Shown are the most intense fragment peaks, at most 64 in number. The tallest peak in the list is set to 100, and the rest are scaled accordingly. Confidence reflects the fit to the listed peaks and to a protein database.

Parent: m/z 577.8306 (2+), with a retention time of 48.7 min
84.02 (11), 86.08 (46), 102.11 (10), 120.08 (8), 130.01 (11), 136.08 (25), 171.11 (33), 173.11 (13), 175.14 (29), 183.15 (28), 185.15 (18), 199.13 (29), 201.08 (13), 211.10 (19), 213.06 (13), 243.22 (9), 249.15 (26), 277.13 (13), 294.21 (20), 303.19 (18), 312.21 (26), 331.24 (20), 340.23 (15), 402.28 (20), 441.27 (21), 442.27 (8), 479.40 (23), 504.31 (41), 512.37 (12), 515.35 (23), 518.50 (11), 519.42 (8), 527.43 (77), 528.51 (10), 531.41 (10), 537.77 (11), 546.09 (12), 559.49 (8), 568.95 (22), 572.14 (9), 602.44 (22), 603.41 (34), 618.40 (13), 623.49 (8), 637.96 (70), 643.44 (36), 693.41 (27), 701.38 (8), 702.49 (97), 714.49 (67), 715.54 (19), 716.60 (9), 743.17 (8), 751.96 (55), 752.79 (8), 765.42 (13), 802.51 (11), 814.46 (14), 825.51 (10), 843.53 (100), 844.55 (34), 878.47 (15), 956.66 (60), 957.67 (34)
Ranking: {"TPLEAQLAGVR": "very high, 99%"}
Mods: none
Protein: Uncharacterized protein (TGME49_272155, S8GJ81)
Observed mass: 1153.647 Da
Labelled peaks: y1 (175.14); y3 (331.24); y4 (402.28); y5 (515.35); y6 (643.44); y7 (714.49); y8 (843.53); y9 (956.66); y10²⁺ (527.43); b2 (199.13); b3 (312.21); b4 (441.27); b5 (512.37); y8-H2O (825.51); b3-H2O (294.21); b6-NH3 (623.49); a2 (171.11); parent-H2O²⁺ (568.95); imm. L/I (86.08); b4+i (442.27); y7+i (715.54); y8+i (844.55); y9+i (957.67)

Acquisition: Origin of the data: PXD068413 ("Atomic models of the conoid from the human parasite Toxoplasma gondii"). Sample origin: Toxoplasma gondii. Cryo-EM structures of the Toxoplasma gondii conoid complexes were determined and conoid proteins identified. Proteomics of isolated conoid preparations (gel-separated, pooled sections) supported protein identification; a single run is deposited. The protein sample was treated with trypsin for digestion. Acquisition instrument: Orbitrap Eclipse. Low-resolution MS/MS; allow 0.5 m/z on fragment masses.